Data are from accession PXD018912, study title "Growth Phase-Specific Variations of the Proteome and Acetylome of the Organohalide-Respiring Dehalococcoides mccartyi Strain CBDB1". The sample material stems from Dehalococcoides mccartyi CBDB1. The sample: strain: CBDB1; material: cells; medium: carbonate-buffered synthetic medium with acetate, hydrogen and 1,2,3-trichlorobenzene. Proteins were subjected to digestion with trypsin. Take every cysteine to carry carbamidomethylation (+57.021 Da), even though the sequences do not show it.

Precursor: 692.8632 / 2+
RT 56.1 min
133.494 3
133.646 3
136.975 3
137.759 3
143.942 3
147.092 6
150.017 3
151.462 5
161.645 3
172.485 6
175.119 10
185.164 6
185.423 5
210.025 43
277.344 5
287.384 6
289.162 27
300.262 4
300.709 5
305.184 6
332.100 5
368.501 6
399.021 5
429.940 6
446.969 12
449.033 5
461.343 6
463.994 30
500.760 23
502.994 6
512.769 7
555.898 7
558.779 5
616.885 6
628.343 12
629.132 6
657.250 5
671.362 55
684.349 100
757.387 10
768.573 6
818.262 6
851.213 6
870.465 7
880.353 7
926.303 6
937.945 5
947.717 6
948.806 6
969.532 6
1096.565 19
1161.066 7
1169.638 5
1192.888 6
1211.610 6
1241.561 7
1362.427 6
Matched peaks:
- y1, 175.119
- y2, 289.162
- y8²⁺, 500.760
- b5, 628.343
- b6, 757.387
- b7, 870.465
- b9, 1096.565
- y10-NH3, 1211.610
- precursor-NH3²⁺, 684.349
Top candidate: [Carbamyl]-IIDRSELPENR
Match confidence: 0.85
Also possible: none
Mods: carbamylation on the N-terminus
Formula: C57H97N19O21
Theoretical neutral mass: 1383.7106 Da
Matched intensity: 36%
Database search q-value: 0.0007
Protein: Phenylacetate-coenzyme A ligase (cbdbA988, A0A916KML4)
Protein positions: 429-439
Species: Dehalococcoides mccartyi
Stretches of unproven order: I1-D3, R4-S5, P8-E9